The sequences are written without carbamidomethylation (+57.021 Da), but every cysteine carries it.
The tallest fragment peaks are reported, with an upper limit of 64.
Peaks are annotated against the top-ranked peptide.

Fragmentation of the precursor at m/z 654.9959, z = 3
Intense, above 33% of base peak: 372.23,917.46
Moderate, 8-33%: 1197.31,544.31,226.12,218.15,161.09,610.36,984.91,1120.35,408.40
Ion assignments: 218.15 (y(2) +AK), 372.23 (y(4) +PG), 544.31 (y(6) +AT), 917.46 (y(10)), 226.12 (internal PGA)
Ranked matches:
1. KVDSTSADNKSTNAATPGAK (tentative)
Measured neutral mass: 1961.966 Da

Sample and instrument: Sample details: organism: Plasmodium falciparum. The enzyme used for digestion was trypsin. The fragmentation method was HCD.